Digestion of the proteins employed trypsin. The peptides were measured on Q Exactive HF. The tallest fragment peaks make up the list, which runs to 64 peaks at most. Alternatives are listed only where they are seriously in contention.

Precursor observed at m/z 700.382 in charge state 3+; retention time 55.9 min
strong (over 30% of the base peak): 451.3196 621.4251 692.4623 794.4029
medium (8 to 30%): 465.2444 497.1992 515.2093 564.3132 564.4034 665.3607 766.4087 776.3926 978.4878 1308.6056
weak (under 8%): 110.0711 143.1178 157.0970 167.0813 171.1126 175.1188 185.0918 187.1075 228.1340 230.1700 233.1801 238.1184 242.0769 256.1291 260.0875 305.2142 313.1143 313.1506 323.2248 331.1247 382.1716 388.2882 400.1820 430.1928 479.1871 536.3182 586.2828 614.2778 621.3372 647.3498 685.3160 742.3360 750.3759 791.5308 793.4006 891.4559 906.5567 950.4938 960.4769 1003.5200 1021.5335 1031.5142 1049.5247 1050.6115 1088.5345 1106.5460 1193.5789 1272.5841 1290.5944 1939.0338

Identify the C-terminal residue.
Lysine [K].

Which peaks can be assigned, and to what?
143.1178: int VA-CO, 157.0970: int PS-CO, 167.0813: int PS-H2O, 171.1126: int VA, 185.0918: int PS, 228.1340: int VAG, 238.1184: int PSA-H2O, 242.0769: int GSD-H2O, 256.1291: int PSA, 260.0875: int GSD, 305.2142: cleaved tag, 313.1506: int PSAG, 331.1247: int AGSD, 400.1820: int PSAGS, 451.3196: y1, 465.2444: b1, 515.2093: int PSAGSD, 536.3182: a2, 564.3132: b2, 564.4034: y2, 621.4251: y3, 647.3498: b3-H2O, 665.3607: b3, 692.4623: y4, 766.4087: a4, 776.3926: b4-H2O, 791.5308: y5, 794.4029: b4, 891.4559: b5, 906.5567: y6, 950.4938: a6, 960.4769: b6-H2O, 978.4878: b6, 1021.5335: a7, 1031.5142: b7-H2O, 1049.5247: b7, 1050.6115: y8, 1088.5345: b8-H2O, 1106.5460: b8, 1193.5789: b9, 1290.5944: b10-H2O, 1308.6056: b10

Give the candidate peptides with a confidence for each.
(tmtpro)-C(cam)VTEPSAGSDVAGIK(tmtpro) (0.99)

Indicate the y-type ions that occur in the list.
y1, y2, y3, y4, y5, y6 and y8.

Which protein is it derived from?
Medium-chain specific acyl-CoA dehydrogenase, mitochondrial (Acadm, P08503), residues 159 to 173.

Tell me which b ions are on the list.
b1, b2, b3, b4, b5, b6, b7, b8, b9 and b10.

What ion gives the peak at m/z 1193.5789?
The identity of the m/z 1193.5789 peak is b9: the first 9 residues (CVTEPSAGS), charge 1+.